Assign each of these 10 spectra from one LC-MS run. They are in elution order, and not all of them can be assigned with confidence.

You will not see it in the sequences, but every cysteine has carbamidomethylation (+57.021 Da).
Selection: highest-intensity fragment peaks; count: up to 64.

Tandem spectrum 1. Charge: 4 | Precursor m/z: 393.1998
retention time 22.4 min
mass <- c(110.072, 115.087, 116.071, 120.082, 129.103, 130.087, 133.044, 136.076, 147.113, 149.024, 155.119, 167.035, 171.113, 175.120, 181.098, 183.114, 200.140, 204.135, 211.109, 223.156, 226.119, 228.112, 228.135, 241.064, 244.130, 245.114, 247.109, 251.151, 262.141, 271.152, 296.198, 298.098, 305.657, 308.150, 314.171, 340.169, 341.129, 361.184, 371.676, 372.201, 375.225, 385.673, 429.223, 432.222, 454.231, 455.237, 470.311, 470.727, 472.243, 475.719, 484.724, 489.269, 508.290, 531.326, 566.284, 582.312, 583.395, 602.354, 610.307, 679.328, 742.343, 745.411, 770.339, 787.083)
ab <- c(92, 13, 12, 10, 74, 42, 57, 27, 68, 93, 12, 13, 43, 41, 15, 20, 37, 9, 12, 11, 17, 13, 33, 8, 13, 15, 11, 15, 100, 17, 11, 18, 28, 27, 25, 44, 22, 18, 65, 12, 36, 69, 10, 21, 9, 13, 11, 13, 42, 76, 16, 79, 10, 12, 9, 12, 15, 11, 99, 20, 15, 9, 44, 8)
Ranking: no reliable match

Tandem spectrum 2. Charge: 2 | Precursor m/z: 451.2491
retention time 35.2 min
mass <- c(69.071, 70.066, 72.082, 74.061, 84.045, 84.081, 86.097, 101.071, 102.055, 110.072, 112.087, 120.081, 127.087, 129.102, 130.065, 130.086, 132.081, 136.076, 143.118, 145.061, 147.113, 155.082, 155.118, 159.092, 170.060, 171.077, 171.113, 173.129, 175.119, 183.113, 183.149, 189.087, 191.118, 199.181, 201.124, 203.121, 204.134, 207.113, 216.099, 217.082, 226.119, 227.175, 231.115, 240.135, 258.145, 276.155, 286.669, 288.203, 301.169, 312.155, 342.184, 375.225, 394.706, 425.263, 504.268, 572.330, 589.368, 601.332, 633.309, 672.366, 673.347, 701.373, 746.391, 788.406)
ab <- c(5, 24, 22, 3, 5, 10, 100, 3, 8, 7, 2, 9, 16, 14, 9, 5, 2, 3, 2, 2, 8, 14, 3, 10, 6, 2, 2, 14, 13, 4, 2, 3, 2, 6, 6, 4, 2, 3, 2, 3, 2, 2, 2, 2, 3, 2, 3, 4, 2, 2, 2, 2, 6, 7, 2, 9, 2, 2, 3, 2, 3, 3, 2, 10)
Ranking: {"ISEFHLR": "95%"}
PTMs: none; Matched intensity: 50%; Cleavages seen: 6 of 6; Order not shown by the fragments: none
Ions assigned:
y1+	175.119
y2+	288.203
y3+	425.263
y4+	572.330
y4++	286.669
y5+	701.373
y6+	788.406
y6++	394.706
b2+	201.124
y5-H2O++	342.184
b2-H2O+	183.113
b3-H2O+	312.155
a2+	173.129
int SE-CO	189.087
int SE	217.082
immonium E-H2O	84.045
immonium L/I	86.097
immonium E	102.055
immonium H	110.072
immonium R-NH3	112.087
immonium F	120.081
Probably co-isolated: GPLEEVEK (2+), giving y1+ 147.113, b2+ 155.082, y2+ 276.155, y3+ 375.225, y4+ 504.268, y5+ 633.309, y6+ 746.391

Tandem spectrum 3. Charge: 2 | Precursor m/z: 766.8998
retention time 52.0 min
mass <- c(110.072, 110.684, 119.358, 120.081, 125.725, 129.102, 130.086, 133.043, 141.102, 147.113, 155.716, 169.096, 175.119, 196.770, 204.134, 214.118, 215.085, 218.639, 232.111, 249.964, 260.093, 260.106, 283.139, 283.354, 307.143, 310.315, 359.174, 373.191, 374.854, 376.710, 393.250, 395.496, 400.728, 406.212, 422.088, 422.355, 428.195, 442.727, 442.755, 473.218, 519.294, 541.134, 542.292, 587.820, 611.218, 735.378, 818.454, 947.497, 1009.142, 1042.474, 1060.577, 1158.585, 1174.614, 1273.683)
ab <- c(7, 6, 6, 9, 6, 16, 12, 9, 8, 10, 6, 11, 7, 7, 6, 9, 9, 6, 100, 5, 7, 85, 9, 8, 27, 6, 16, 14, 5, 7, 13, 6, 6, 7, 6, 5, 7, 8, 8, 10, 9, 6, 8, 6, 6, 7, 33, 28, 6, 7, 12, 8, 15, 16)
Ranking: not identified

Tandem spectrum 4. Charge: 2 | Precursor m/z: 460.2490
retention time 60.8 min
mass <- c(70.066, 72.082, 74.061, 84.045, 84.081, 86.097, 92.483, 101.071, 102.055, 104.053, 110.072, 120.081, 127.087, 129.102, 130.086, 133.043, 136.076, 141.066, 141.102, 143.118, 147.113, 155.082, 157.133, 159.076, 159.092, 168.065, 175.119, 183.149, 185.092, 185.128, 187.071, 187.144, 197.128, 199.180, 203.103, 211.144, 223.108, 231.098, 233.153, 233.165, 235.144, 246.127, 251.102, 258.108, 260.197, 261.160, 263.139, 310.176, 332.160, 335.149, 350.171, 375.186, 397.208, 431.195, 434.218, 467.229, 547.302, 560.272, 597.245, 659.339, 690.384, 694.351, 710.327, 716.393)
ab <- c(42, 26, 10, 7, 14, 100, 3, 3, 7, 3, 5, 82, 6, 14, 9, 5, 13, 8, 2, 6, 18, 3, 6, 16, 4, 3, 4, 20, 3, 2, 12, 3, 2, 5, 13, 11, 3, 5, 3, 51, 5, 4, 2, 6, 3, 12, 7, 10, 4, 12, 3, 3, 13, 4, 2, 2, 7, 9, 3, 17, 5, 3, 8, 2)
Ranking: no reliable match

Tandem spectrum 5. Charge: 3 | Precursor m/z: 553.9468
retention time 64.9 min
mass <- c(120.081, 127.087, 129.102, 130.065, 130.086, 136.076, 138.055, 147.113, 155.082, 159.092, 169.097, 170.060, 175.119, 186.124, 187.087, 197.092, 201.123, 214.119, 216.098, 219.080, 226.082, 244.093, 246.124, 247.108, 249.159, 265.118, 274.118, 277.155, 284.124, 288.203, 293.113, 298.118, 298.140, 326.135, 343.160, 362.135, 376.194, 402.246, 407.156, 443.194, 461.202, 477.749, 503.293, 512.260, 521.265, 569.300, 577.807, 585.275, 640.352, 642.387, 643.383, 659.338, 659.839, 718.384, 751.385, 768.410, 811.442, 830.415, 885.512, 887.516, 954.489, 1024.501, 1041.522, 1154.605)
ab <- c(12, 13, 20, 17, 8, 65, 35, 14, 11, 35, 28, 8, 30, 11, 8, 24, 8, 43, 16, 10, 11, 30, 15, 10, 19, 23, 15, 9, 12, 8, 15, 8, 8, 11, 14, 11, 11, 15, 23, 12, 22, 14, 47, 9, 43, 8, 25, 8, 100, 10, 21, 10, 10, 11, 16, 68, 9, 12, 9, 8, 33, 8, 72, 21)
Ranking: none found

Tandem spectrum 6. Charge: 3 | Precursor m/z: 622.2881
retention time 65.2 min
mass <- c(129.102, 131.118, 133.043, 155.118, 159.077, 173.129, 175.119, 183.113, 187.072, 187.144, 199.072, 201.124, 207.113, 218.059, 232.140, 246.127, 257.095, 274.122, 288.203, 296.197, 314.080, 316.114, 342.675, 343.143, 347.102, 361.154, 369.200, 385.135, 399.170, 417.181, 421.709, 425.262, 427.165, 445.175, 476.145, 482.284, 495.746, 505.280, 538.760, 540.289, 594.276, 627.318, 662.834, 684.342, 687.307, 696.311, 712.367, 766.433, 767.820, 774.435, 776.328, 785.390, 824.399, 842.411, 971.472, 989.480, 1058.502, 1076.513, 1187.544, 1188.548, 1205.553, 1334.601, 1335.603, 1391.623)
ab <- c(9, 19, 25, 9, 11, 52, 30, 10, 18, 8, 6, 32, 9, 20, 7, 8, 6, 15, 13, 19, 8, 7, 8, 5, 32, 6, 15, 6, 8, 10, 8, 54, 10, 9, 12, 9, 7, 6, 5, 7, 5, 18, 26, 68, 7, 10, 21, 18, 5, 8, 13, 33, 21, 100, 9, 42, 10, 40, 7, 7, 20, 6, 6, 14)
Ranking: unidentified

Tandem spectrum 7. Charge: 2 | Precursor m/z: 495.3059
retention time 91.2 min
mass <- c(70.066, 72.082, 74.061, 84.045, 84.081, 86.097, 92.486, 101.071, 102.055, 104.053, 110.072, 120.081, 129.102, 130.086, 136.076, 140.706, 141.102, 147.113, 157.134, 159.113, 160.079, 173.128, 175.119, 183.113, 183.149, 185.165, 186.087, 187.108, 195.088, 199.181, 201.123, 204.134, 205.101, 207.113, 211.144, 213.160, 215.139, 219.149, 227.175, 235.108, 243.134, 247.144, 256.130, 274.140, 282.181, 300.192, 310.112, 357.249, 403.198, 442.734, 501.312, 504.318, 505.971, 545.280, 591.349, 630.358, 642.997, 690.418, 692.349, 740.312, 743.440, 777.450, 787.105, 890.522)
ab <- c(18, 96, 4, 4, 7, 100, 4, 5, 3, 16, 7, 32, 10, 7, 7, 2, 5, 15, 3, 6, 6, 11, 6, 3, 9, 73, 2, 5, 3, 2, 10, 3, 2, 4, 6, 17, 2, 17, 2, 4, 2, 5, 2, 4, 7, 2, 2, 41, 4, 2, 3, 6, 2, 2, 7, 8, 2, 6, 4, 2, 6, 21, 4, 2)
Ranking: {"LVSVMLSIK": "45%", "other": "55%"}
Ions assigned:
y1+	147.113
y5+	591.349
y6+	690.418
y7+	777.450
b2+	213.160
b3+	300.192
y1-H2O+	129.102
y1-NH3+	130.086
b3-H2O+	282.181
a2+	185.165
int VS-CO	159.113
int LS-CO	173.128
int LS-H2O	183.113
int VS	187.108
int LS	201.123
immonium V	72.082
immonium K-NH3	84.081
immonium L/I	86.097
immonium M	104.053

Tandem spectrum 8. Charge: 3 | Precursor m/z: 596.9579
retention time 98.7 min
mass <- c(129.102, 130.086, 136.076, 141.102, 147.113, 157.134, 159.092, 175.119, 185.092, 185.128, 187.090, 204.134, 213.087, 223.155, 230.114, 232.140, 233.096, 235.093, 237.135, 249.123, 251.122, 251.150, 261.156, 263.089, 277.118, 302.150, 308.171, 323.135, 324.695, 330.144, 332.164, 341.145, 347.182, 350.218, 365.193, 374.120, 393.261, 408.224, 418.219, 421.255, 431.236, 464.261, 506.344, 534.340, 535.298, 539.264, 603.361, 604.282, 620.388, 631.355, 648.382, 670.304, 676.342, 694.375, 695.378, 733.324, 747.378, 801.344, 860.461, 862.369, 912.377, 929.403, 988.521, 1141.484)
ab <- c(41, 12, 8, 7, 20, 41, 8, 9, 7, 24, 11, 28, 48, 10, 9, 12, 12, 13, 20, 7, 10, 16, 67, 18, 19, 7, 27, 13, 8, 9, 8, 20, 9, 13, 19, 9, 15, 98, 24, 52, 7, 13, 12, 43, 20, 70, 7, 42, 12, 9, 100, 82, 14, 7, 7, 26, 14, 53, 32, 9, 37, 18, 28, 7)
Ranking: unidentified

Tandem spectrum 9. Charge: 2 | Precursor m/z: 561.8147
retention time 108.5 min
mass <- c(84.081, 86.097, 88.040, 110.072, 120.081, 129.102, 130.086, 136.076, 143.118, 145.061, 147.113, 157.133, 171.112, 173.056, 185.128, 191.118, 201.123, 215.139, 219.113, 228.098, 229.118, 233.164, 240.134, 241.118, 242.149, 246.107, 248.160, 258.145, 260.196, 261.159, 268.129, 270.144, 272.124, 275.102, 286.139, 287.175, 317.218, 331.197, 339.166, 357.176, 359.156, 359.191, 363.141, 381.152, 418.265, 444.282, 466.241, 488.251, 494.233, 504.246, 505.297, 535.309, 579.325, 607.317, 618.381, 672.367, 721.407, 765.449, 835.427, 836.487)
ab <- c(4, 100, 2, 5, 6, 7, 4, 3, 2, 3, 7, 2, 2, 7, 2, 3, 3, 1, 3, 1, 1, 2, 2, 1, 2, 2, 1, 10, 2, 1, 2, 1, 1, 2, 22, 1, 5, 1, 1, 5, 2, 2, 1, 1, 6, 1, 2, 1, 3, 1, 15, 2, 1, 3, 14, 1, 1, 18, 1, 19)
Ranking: not identified

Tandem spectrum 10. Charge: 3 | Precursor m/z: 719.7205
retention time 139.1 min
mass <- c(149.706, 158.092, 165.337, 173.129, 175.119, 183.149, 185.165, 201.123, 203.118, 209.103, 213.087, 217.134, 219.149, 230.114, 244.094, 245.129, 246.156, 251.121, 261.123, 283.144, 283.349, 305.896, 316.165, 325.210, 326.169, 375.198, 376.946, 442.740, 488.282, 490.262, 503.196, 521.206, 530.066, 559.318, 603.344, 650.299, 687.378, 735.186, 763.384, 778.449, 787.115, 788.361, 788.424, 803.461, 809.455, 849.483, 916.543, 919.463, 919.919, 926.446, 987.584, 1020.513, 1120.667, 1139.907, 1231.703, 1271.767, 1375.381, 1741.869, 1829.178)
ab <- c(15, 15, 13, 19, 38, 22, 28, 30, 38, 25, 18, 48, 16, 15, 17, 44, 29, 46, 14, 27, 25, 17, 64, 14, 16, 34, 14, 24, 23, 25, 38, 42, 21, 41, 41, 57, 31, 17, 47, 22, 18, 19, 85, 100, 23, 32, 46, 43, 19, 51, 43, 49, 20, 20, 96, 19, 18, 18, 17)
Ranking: not identified

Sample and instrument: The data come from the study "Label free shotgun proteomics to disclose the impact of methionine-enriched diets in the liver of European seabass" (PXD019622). The sample was obtained from Dicentrarchus labrax. Experimental condition: material: liver; time: 85 days of feeding. For digestion, trypsin was used. Instrument: Q Exactive.